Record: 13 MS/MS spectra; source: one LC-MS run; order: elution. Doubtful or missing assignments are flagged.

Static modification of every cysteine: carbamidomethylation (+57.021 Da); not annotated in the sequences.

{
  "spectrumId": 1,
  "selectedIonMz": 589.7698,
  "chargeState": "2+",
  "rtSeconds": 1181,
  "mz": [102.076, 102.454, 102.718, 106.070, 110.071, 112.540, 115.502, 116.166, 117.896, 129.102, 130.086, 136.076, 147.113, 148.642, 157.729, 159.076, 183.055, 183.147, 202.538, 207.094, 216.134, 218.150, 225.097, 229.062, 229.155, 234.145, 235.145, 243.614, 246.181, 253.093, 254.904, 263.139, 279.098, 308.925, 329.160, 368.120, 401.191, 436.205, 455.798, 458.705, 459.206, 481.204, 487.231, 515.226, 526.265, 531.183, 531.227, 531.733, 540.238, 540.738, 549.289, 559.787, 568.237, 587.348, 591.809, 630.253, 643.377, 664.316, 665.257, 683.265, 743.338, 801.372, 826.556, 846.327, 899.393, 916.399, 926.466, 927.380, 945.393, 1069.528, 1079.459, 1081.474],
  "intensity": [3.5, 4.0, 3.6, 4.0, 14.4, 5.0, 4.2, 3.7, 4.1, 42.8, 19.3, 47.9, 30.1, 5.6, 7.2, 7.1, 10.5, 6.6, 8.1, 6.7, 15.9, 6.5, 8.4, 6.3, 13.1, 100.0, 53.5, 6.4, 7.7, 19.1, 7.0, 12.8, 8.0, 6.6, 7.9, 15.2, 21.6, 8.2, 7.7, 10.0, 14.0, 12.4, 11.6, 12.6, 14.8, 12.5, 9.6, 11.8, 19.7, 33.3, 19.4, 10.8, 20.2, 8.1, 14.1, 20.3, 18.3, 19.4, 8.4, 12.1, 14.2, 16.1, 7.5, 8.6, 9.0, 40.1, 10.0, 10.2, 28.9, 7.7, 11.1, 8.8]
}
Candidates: no reliable match
Measured neutral mass: 1177.525 Da

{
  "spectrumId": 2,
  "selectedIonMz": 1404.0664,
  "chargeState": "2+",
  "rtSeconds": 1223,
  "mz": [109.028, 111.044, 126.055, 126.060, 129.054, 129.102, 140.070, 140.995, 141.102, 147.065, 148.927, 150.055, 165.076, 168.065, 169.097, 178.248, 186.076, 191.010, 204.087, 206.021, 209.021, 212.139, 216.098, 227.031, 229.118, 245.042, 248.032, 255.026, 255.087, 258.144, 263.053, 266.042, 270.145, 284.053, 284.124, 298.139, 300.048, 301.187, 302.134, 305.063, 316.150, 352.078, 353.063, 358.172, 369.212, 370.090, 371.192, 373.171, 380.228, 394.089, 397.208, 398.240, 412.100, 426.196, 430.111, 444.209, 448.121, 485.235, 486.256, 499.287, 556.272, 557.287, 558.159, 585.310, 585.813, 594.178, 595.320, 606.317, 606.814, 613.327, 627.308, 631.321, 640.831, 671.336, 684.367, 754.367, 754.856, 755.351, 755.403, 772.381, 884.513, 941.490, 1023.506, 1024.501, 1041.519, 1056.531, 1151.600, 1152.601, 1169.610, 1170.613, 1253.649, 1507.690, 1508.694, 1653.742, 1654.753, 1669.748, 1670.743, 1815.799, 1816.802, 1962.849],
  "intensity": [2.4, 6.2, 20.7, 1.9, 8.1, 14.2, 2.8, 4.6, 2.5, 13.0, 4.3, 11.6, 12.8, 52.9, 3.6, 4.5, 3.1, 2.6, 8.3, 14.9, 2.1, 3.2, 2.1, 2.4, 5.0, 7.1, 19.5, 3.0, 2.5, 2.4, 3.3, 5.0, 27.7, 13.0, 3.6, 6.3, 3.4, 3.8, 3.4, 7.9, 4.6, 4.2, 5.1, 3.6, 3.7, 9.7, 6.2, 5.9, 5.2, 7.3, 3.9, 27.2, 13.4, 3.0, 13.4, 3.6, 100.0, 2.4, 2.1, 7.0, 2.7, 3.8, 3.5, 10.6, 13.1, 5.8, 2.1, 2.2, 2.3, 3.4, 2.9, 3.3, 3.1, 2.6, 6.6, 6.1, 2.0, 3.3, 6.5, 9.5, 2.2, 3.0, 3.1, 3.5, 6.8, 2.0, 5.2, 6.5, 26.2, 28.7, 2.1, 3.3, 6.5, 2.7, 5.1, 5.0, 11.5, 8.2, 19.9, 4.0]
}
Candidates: unassigned
Measured neutral mass: 2806.118 Da

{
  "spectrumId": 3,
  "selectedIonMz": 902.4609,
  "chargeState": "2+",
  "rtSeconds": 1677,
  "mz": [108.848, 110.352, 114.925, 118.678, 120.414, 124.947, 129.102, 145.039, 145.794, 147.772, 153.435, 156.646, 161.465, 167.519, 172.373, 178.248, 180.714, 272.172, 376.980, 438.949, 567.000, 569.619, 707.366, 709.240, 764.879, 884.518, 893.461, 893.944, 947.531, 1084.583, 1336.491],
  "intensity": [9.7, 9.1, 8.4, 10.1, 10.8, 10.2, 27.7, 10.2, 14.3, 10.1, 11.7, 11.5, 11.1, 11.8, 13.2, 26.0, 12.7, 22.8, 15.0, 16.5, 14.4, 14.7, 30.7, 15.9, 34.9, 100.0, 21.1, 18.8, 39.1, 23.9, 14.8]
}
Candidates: no reliable match
Measured neutral mass: 1802.907 Da

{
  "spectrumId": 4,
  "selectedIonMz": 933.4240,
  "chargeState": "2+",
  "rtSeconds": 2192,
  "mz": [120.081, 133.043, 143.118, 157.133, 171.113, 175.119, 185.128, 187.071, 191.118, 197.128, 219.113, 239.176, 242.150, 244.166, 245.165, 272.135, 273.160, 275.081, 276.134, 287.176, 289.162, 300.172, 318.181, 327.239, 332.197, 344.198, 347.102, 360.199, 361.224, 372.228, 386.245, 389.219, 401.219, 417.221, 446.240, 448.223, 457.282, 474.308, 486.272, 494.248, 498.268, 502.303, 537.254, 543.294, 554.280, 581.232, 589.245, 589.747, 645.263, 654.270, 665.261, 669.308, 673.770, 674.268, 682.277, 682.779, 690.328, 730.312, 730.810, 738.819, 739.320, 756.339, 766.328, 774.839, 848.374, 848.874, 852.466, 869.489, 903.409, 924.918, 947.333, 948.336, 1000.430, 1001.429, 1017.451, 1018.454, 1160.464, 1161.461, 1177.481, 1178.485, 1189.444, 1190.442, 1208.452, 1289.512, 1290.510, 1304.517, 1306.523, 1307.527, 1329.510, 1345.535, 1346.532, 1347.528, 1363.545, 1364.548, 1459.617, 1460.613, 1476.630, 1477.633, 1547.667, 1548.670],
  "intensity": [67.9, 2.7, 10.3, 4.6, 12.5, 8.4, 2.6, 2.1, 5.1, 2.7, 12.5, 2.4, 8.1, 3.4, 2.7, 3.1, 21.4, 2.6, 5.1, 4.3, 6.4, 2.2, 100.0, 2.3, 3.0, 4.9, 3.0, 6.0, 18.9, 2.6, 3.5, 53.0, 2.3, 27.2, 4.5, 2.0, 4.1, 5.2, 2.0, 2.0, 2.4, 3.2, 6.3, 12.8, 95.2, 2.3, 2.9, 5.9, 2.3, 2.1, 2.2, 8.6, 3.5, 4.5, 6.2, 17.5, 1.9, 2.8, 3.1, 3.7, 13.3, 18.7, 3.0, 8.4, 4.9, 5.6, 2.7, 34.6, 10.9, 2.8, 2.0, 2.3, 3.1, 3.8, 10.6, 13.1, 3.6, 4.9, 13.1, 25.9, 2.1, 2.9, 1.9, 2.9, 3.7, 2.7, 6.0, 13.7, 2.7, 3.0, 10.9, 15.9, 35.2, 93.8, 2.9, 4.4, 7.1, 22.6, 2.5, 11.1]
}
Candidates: unidentified
Measured neutral mass: 1864.833 Da
Part of the spectrum fits: GLFAIGECNFSDHGANR, charge 2, m/z 932.92; its peaks: 171.113 (b2) | 175.119 (y1) | 289.162 (y2) | 318.181 (b3) | 360.199 (y3) | 389.219 (b4) | 417.221 (y4) | 502.303 (b5) | 554.280 (y5) | 669.308 (y6) | 756.339 (y7) | 903.409 (y8) | 1017.451 (y9) | 1177.481 (y10) | 1306.523 (y11) | 1363.545 (y12) | 1476.630 (y13) | 1547.667 (y14)

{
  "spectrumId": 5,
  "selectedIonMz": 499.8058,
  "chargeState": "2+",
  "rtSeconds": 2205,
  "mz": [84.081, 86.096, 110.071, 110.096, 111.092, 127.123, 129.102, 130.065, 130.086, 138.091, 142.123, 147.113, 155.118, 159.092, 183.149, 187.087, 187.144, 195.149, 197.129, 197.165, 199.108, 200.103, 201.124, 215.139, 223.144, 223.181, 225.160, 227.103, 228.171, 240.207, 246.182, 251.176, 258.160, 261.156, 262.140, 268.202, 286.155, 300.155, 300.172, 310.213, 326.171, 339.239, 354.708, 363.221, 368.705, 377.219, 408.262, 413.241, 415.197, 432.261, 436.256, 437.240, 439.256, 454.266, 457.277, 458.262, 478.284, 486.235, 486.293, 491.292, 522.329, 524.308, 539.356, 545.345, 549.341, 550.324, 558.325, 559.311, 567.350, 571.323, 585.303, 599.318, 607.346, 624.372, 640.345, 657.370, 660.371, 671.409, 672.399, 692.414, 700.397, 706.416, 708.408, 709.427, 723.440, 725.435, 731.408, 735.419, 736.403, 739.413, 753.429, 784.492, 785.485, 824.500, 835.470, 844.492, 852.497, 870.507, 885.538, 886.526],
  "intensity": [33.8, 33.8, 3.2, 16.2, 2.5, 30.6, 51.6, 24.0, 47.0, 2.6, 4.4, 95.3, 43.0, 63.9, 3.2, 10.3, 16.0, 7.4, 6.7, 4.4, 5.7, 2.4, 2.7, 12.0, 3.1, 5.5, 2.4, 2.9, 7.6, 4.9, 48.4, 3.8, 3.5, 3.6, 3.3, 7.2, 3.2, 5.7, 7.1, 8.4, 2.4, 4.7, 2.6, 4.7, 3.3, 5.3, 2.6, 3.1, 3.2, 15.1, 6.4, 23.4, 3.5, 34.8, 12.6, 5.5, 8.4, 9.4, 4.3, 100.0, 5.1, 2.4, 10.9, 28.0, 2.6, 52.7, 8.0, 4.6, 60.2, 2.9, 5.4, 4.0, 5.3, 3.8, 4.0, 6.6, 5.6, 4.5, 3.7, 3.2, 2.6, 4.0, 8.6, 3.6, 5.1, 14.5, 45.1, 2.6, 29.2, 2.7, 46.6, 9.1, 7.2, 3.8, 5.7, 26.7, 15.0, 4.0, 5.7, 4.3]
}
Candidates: unknown
Measured neutral mass: 997.597 Da

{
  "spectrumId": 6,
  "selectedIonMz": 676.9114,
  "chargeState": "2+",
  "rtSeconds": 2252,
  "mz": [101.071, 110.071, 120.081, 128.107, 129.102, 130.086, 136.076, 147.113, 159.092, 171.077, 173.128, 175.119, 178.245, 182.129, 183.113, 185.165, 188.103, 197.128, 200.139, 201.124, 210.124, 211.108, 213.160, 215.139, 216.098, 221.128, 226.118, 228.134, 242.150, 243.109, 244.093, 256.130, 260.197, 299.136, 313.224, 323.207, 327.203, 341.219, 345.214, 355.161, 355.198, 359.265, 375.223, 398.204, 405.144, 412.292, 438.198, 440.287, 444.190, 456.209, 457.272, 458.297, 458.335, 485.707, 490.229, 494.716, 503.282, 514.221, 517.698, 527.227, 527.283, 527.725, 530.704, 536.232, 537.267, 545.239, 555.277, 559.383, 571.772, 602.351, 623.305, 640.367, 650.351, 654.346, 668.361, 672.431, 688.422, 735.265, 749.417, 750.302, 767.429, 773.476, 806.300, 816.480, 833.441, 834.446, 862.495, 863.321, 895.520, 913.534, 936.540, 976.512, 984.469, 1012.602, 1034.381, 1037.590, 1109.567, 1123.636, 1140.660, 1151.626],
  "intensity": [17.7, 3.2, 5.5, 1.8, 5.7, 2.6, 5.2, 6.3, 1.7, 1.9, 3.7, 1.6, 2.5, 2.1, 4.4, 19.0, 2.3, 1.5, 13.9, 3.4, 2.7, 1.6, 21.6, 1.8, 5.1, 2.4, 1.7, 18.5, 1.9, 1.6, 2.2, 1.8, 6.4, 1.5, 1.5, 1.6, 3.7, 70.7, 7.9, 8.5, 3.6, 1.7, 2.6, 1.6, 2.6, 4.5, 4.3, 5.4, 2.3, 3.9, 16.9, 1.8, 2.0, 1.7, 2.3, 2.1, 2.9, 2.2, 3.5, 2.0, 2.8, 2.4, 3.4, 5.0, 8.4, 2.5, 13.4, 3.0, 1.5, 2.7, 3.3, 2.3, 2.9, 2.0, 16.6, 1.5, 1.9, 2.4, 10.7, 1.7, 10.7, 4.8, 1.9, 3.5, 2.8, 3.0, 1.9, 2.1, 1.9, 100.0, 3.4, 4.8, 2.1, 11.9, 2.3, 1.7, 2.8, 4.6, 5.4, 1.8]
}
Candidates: unknown
Measured neutral mass: 1351.808 Da

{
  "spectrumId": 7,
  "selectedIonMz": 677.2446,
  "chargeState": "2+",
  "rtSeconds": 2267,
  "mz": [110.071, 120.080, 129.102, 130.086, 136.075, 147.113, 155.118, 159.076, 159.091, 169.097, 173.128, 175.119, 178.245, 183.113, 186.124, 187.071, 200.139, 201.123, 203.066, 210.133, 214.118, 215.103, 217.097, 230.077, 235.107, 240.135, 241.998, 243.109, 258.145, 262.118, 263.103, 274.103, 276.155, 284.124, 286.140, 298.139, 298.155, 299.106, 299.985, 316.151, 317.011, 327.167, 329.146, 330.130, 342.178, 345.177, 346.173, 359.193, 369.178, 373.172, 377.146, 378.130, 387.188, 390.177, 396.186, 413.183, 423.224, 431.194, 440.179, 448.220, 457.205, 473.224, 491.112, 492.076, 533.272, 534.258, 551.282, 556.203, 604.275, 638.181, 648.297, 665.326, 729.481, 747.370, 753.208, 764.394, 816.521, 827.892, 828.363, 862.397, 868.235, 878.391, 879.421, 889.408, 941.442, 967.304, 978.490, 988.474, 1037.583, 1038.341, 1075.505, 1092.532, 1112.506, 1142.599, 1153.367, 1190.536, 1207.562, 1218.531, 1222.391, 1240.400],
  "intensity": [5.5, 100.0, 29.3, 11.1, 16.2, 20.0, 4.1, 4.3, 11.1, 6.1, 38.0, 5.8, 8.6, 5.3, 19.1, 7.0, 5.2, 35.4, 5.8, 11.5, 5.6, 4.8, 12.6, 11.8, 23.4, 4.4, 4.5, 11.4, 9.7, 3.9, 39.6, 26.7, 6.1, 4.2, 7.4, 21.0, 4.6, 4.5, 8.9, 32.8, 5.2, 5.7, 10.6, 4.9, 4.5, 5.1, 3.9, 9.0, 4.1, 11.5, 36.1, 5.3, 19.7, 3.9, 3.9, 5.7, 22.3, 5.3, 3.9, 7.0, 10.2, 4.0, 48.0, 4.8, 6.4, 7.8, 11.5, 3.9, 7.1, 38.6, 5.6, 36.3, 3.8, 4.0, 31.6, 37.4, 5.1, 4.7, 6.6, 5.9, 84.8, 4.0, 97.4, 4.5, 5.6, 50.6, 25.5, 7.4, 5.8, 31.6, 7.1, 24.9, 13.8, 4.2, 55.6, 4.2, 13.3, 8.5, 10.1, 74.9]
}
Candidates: no reliable match
Measured neutral mass: 1352.475 Da

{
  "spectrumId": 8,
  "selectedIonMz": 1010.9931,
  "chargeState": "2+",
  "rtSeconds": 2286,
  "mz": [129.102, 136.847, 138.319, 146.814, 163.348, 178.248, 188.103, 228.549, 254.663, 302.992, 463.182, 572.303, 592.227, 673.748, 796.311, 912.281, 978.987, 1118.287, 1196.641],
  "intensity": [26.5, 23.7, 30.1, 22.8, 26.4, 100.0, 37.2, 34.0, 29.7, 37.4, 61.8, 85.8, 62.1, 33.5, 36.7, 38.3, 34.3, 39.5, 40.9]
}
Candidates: no reliable match
Measured neutral mass: 2019.972 Da

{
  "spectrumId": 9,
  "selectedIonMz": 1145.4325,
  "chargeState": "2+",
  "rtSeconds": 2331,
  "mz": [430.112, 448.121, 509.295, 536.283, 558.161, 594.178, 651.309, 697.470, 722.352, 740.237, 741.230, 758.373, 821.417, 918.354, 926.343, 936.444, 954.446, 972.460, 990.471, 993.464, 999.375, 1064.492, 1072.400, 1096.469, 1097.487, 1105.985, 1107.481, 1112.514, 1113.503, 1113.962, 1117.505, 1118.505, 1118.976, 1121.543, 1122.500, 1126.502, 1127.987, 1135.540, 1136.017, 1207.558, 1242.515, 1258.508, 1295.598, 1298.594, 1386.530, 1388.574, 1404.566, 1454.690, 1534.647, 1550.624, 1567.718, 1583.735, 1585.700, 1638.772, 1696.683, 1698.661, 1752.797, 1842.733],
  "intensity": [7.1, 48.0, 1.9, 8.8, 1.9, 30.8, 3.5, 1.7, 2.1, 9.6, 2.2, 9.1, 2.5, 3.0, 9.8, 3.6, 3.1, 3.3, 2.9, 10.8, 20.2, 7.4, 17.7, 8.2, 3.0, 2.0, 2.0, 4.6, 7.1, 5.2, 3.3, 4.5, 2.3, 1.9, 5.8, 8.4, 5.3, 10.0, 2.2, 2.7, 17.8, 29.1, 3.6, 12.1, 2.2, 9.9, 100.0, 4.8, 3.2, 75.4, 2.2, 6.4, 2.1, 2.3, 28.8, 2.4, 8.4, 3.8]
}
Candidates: not identified
Measured neutral mass: 2288.850 Da
Part of the spectrum fits: GTSTATSVEGVYAAGDVADPTYR, charge 2, m/z 1144.54; its peaks: 536.283 (y4) | 651.309 (y5) | 722.352 (y6) | 821.417 (y7) | 936.444 (y8) | 990.471 (b11) | 993.464 (y9) | 1135.540 (y11) | 1298.594 (y12) | 1454.690 (y14) | 1583.735 (y15) | 1752.797 (b19)

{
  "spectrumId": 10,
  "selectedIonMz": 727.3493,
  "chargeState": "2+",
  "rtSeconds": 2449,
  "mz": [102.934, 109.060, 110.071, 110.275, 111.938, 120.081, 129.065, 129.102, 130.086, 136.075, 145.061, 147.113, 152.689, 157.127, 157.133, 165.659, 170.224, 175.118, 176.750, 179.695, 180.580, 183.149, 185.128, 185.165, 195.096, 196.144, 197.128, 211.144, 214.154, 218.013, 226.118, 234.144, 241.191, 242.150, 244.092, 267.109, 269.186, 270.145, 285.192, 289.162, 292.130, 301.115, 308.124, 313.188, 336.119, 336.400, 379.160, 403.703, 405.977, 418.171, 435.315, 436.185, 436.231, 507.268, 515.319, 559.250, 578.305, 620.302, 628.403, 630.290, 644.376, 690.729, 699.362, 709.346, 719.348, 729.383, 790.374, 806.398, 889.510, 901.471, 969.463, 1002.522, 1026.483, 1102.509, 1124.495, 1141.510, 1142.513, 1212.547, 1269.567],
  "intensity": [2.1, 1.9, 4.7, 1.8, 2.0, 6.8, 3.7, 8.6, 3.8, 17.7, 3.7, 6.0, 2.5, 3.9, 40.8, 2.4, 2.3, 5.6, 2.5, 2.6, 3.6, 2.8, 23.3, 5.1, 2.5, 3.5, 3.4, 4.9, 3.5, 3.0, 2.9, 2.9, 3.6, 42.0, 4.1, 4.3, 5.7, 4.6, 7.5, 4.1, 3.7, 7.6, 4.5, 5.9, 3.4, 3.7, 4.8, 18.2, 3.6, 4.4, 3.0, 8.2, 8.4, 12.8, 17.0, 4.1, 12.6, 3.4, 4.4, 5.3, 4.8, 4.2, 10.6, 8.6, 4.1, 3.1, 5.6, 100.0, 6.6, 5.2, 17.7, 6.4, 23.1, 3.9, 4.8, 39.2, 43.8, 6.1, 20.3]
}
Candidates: unidentified
Measured neutral mass: 1452.684 Da

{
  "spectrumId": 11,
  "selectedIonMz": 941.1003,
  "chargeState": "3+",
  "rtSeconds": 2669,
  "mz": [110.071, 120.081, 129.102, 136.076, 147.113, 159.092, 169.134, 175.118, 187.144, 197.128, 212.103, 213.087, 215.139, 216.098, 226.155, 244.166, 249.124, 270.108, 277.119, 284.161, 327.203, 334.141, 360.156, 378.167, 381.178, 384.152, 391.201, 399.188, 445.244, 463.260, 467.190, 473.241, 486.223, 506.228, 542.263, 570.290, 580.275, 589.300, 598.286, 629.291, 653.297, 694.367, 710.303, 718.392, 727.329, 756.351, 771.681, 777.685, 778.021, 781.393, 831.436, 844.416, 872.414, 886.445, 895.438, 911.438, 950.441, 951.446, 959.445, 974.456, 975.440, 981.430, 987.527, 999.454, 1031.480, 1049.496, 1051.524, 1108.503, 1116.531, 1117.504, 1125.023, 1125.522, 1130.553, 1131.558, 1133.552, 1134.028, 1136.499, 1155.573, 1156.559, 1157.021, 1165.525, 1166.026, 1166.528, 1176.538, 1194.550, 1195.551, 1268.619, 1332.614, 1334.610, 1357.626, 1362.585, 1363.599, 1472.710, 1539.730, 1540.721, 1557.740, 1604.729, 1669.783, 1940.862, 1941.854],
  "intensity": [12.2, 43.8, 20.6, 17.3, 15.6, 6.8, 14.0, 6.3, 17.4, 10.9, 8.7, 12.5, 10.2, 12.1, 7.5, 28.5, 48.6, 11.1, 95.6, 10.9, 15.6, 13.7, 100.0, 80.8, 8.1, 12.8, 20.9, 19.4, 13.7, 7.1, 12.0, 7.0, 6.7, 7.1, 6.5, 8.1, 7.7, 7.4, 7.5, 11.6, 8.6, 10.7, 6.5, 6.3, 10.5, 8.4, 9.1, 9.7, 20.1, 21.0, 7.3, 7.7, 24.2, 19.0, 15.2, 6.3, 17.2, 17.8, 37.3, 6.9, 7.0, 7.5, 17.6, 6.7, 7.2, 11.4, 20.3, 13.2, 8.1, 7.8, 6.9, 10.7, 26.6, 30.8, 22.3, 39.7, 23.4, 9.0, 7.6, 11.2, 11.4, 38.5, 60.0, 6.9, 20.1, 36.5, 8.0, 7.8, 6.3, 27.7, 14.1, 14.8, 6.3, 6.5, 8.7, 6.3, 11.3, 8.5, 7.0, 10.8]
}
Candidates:
  YMHRHNATNEQIMHFRCYGVEK - unlikely, 35%
  YMHRHNATNEQLMHFRCYGVEK - unlikely, 35%
Mass alone cannot separate the I and L versions.
Measured neutral mass: 2820.279 Da
Matched peaks (top candidate): 378.167 (y6^2) | 120.081 (imm. F) | 1195.551 (y9) | 129.102 (y1-H2O) | 136.076 (imm. Y) | 147.113 (y1) | 1108.503 (y18-H2O^2) | 110.071 (imm. H) | 1125.522 (b9) | 1117.504 (y18^2) | 598.286 (y9^2) | 506.228 (b8^2) | 911.438 (y7)

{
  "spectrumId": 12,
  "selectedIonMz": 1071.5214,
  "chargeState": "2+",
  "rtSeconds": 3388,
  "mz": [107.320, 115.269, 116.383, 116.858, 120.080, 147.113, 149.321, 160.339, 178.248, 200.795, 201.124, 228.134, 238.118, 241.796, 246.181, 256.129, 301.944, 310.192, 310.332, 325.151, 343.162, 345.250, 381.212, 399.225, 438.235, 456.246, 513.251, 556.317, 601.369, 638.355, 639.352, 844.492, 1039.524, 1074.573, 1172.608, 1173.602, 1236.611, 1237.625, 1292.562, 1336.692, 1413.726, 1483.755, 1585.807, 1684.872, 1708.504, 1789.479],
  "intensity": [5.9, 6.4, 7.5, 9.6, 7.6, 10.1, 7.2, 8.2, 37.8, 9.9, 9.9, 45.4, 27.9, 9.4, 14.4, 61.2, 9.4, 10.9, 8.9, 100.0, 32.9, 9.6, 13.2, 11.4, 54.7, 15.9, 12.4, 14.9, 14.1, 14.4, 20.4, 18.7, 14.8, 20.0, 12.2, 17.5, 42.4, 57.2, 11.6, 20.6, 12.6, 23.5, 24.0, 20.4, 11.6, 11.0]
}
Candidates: unknown
Measured neutral mass: 2141.028 Da

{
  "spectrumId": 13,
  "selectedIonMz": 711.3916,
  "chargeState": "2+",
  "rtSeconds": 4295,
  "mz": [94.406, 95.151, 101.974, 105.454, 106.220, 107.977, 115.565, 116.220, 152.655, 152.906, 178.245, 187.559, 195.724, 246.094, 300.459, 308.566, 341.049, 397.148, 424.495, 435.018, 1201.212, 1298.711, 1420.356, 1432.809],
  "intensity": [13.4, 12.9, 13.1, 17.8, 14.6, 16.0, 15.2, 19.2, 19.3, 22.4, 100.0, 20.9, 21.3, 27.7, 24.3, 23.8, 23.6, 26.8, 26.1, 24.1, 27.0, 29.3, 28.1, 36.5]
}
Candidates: unassigned
Measured neutral mass: 1420.769 Da

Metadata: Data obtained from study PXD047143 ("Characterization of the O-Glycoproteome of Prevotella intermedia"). Derived from Prevotella intermedia ATCC 25611 = DSM 20706. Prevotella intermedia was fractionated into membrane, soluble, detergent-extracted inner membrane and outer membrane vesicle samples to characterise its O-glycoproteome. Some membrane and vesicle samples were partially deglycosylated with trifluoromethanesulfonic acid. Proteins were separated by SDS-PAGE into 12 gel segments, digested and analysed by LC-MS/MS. Experimental condition: strain: ATCC 25611. The proteins had been digested by trypsin. What were the spectra measured on? Orbitrap Fusion Lumos.